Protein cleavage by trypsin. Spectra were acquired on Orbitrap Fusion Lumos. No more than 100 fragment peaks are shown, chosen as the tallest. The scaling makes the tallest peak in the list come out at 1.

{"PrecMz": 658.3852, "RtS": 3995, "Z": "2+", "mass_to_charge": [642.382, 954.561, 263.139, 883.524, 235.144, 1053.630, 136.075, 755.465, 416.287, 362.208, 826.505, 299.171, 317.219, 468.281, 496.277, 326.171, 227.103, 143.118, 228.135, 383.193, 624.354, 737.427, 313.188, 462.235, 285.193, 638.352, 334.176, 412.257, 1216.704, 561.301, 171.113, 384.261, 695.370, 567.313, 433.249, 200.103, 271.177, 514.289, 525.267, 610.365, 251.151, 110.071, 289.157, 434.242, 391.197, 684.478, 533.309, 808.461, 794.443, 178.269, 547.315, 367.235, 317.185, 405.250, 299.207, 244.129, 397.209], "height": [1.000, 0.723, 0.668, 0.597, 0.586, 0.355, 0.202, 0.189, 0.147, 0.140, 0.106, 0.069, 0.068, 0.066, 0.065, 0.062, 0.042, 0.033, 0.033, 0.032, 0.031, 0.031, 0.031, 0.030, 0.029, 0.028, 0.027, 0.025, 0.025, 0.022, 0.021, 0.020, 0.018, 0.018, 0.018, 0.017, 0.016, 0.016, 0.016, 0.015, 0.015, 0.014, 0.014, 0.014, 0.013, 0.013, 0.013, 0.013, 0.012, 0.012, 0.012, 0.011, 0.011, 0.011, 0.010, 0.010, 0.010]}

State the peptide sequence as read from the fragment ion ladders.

The precursor appears at m/z 658.3852 with charge 2+; its neutral mass is 1314.756 Da.

Starting from water plus a proton (19.018), the y series reads from the C-terminus:
y(n) 317.219: +298.201 = unidentified residues
y(n) 416.287: +99.068 = V
y(n) 642.382: +226.095 = a gap (could be E + P, in either order)
y(n) 755.465: +113.083 = L/I
y(n) 826.505: +71.040 = A
y(n) 883.524: +57.019 = G
y(n) 954.561: +71.037 = A
y(n) 1053.630: +99.069 = V
y(n) 1216.704: +163.074 = Y
From the last y ion up to MH+: 99.06 = V

b series, read from the N-terminus, beginning at a proton (1.007):
b2 263.139: +262.132 = a gap (could be V + Y, in either order)
b3 362.208: +99.069 = V
b4 433.249: +71.041 = A
b(n) 561.301: +128.052 = a gap (could be Q, or A + G, in either order)

So far the sequence reads VYVAGAL[226.095]V[298.201], with masses in place of the unread parts. I and L are not distinguished.

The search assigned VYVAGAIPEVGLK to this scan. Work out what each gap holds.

- PE: calculated 226.095, observed 226.095
- GLK: calculated 298.200, observed 298.201
Whole peptide: calculated 1314.755 Da, measured 1314.756.

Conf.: 0.99
Peak annotations: 136.075 is immonium Y, 143.118 is internal VA-CO, 171.113 is internal VA, 200.103 is internal AGA, 227.103 is internal PE, 228.135 is internal VAG, 235.144 is a2, 263.139 is b2, 299.171 is internal VAGA, 299.207 is y3-H2O, 313.188 is internal AGAI, 317.219 is y3, 326.171 is internal PEV, 334.176 is internal YVA, 362.208 is b3, 383.193 is internal PEVG, 391.197 is internal YVAG, 405.250 is a4, 416.287 is y4, 433.249 is b4, 496.277 is internal PEVGL, 533.309 is a6, 561.301 is b6, 642.382 is y6, 755.465 is y7, 826.505 is y8, 883.524 is y9, 954.561 is y10, 1053.630 is y11, 1216.704 is y12